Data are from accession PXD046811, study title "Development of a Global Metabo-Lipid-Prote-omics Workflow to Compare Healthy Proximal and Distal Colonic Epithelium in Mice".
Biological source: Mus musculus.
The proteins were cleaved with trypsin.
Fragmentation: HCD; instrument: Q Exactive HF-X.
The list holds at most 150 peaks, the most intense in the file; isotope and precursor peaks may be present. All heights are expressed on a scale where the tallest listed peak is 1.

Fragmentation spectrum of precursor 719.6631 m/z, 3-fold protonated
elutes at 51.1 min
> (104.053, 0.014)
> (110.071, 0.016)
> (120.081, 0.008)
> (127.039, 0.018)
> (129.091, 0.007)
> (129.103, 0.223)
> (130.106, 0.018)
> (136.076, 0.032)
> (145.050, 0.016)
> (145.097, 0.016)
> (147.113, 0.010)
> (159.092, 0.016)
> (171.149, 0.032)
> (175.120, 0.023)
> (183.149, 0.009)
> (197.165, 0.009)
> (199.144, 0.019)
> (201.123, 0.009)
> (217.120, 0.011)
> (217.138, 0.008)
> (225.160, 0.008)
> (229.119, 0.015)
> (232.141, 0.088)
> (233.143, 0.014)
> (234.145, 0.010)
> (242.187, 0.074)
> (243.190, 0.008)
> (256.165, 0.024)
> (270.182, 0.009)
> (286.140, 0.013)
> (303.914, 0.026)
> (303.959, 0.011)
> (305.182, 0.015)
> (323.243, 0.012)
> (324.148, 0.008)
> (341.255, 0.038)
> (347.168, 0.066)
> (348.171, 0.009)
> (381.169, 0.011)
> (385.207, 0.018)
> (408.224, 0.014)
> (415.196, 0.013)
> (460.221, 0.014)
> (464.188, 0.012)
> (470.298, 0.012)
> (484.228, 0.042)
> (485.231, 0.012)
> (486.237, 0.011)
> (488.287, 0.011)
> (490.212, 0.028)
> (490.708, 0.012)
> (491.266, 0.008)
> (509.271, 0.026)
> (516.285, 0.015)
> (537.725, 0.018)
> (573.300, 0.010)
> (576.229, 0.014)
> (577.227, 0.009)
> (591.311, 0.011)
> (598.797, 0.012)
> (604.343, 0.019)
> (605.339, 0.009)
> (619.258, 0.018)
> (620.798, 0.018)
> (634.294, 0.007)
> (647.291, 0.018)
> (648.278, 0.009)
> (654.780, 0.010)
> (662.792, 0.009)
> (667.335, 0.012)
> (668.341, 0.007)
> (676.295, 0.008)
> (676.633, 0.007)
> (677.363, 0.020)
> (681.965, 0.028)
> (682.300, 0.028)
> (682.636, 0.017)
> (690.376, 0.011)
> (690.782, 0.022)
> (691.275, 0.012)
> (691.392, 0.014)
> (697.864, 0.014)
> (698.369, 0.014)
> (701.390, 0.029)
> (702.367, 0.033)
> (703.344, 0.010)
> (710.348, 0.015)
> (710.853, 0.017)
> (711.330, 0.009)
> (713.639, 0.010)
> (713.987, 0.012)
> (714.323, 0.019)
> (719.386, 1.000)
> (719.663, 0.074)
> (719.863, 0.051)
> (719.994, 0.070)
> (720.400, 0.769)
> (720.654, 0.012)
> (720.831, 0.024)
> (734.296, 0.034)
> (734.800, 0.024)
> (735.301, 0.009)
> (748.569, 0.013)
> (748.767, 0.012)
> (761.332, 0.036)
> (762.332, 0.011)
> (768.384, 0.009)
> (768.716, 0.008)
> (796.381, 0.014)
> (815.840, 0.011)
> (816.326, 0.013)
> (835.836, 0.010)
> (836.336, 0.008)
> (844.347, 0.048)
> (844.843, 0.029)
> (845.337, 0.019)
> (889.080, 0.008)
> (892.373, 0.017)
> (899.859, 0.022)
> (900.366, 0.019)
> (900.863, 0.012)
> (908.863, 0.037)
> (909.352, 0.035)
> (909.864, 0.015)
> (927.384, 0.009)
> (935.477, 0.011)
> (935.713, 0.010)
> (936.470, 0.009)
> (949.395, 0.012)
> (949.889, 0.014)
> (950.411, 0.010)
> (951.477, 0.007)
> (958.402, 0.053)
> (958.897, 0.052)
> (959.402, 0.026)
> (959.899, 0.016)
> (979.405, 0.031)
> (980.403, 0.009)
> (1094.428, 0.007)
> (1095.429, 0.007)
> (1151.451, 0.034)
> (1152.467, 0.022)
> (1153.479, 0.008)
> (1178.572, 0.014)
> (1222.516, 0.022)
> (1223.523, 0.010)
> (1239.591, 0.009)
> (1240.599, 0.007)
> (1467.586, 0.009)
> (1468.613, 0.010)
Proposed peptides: {"LKVEGYSGTAGDSMNYHN[+0.9840]GR": "secure, 99%"}
Mods: deamidation on N18
Monoisotopic mass: 2155.9593 Da
Protein: Tenascin (Tnc, Q80YX1)
Residues: 2010-2029
Organism: Mus musculus
Observed mass: 2155.967 Da
Ion assignments: immonium M at 104.053 | immonium H at 110.071 | immonium Y at 136.076 | y(1) at 175.120 | internal VE-CO at 201.123 | b(2)-NH3 at 225.160 | internal VE at 229.119 | y(2) at 232.141 | y(2) M+1 at 233.143 | b(2) at 242.187 | b(2) M+1 at 243.190 | internal VEG at 286.140 | b(3)-H2O at 323.243 | y(5)++ at 324.148 | b(3) at 341.255 | y(3) at 347.168 | y(3) M+1 at 348.171 | y(6)++ at 381.169 | b(4) at 470.298 | y(4) at 484.228 | y(4) M+1 at 485.231 | y(8)++ at 490.212 | y(10)++ at 576.229 | y(5) at 647.291 | y(19)+++ at 681.965 | y(19)+++ M+1 at 682.300 | y(19)+++ M+2 at 682.636 | b(6) at 690.376 | y(13)++ at 690.782 | parent-NH3+++ at 713.987 | parent-NH3+++ M+1 at 714.323 | parent+++ at 719.663 | parent+++ M+1 at 719.994 | y(14)++ at 734.296 | y(14)++ M+1 at 734.800 | y(14)++ M+2 at 735.301 | y(6) at 761.332 | y(6) M+1 at 762.332 | y(15)++ at 815.840 | y(16)-NH3++ at 835.836 | y(16)-NH3++ M+1 at 836.336 | y(16)++ at 844.347 | y(16)++ M+1 at 844.843 | y(16)++ M+2 at 845.337 | y(7) at 892.373 | y(17)-H2O++ at 899.859 | y(17)-H2O++ M+1 at 900.366 | y(17)-H2O++ M+2 at 900.863 | y(17)++ at 908.863 | b(9) at 935.477 | y(18)-H2O++ at 949.395 | y(18)-H2O++ M+1 at 949.889 | y(18)++ at 958.402 | y(18)++ M+1 at 958.897 | y(18)++ M+2 at 959.402 | y(18)++ M+3 at 959.899 | y(8) at 979.405 | y(8) M+1 at 980.403 | y(9) at 1094.428 | y(9) M+1 at 1095.429 | y(10) at 1151.451 | b(12) at 1178.572 | y(14) at 1467.586